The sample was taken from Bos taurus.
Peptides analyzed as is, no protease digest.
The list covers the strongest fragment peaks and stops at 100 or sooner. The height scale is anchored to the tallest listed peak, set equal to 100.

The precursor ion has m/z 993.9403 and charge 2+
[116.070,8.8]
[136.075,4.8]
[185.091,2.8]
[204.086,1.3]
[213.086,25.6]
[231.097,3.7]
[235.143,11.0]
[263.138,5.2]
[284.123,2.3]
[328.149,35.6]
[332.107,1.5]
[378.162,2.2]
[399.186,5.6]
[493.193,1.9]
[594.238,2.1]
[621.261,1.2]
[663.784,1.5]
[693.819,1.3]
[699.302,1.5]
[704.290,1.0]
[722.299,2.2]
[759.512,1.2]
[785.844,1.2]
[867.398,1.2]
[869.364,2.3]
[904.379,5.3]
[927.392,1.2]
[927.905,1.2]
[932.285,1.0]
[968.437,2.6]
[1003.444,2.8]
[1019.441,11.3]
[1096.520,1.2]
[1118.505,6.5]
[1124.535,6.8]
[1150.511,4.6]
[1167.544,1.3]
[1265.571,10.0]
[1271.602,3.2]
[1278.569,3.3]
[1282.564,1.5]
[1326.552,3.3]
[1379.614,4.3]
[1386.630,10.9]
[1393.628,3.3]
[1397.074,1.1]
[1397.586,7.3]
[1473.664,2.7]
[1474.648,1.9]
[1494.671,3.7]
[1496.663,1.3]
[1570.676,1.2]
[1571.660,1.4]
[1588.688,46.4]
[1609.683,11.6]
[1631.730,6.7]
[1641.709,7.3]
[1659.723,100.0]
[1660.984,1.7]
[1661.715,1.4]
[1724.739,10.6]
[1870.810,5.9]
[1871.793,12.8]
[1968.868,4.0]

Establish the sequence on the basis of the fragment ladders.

Precursor at m/z 993.9403 and 2+, hence neutral mass 1985.866 Da.

y series, C-terminal residue first, counted from water plus a proton (19.018):
y1 116.070: +97.052 = P
y2 231.097: +115.027 = D
y3 328.149: +97.052 = P
y4 399.186: +71.037 = A
y? 1019.441: +620.255 = a gap (residues unknown)
y? 1118.505: +99.064 = V
y? 1265.571: +147.066 = F
y? 1393.628: +128.057 = Q
y? 1494.671: +101.043 = T
y? 1724.739: +230.068 = perhaps D + D
What remains between the final y ion and the whole peptide (MH+)? 262.13 = tentatively V + Y, order unknown

b series, read from the N-terminus, starting from a proton (1.007):
b2 263.138: +262.131 = tentatively V + Y, order unknown
b3 378.162: +115.024 = D
b4 493.193: +115.031 = D
b5 594.238: +101.045 = T
b6 722.299: +128.061 = Q
b7 869.364: +147.065 = F
b8 968.437: +99.073 = V
b9 1124.535: +156.098 = R
b10 1271.602: +147.067 = F
b11 1386.630: +115.028 = D
b12 1473.664: +87.034 = S
b13 1588.688: +115.024 = D
b14 1659.723: +71.035 = A
b16 1871.793: +212.070 = tentatively D + P, order unknown
Delta (MH+ - H2O - last b): 97.07 = P

Putting the steps together: <gap 262.131>DDTQFVRFDSDAPDP. This is not a full sequence.

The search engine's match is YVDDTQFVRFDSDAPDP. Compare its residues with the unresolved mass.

Gap 262.131 -> YV (262.132)
Whole peptide: calculated 1985.864 Da, measured 1985.866.

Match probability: 99%
Labelled peaks: 116.070 = y1+; 231.097 = y2+; 328.149 = y3+; 399.186 = y4+; 1019.441 = y9+; 1118.505 = y10+; 1265.571 = y11+; 1393.628 = y12+; 1494.671 = y13+; 1724.739 = y15+; 263.138 = b2+; 378.162 = b3+; 493.193 = b4+; 594.238 = b5+; 722.299 = b6+; 869.364 = b7+; 968.437 = b8+; 1124.535 = b9+; 1271.602 = b10+; 1386.630 = b11+; 693.819 = b11++; 1473.664 = b12+; 1588.688 = b13+; 1659.723 = b14+; 1871.793 = b16+; 213.086 = y2-H2O+; 704.290 = b6-H2O+; 1570.676 = b13-H2O+; 1571.660 = b13-NH3+; 785.844 = b13-H2O++; 1641.709 = b14-H2O+; 927.392 = b16-H2O++; 235.143 = a2+; 1631.730 = a14+; 284.123 = int DAP; 332.107 = int DDT; 136.075 = Imm-Y